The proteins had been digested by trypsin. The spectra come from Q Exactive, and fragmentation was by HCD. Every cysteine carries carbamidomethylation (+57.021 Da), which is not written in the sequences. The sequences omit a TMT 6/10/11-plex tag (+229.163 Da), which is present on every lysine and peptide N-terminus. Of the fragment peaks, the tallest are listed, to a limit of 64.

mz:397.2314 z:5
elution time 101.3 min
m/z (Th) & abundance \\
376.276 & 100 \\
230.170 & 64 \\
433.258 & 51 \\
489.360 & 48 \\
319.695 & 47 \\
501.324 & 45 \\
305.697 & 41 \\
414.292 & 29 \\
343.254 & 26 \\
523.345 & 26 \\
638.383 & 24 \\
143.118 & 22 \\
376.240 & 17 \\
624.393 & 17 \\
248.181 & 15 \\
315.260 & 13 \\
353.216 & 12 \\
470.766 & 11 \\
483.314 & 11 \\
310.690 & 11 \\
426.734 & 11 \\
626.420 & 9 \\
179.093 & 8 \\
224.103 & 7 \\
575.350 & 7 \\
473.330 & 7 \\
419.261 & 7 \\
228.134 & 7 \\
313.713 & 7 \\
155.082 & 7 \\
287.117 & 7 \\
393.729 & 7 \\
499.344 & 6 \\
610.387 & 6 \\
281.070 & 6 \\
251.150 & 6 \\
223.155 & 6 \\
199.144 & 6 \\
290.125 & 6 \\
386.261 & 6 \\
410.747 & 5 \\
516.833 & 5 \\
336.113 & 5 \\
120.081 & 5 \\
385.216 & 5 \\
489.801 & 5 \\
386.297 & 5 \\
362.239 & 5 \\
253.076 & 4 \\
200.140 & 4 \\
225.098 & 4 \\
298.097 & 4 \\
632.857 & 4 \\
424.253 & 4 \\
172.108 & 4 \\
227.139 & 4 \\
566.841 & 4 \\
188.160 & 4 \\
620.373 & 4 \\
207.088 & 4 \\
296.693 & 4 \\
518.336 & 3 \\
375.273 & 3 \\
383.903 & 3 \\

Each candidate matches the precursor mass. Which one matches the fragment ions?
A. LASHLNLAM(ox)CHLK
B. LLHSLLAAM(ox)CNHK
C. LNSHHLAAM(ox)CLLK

Result: A, LASHLNLAM(ox)CHLK. Matching b and y ions: 13 for A, 2 for B and 3 for C.

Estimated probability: 0.90
Peak assignments: 200.140 (int LN-28) | 207.088 (int SH-18) | 223.155 (int HL-28) | 225.098 (int SH) | 228.134 (int LN) | 230.170 (intact tag) | 251.150 (int HL) | 298.097 (int CH) | 310.690 (b4-18(2+)) | 313.713 (y3(2+)) | 315.260 (a1) | 319.695 (b4(2+)) | 343.254 (b1) | 376.240 (b5(2+)) | 376.276 (y1) | 385.216 (y4-17(2+)) | 386.297 (a2) | 393.729 (y4(2+)) | 414.292 (b2) | 424.253 (b6-18(2+)) | 433.258 (b6(2+)) | 473.330 (a3) | 483.314 (b3-18) | 489.360 (y2) | 489.801 (b7(2+)) | 501.324 (b3) | 610.387 (a4) | 620.373 (b4-18) | 626.420 (y3) | 638.383 (b4)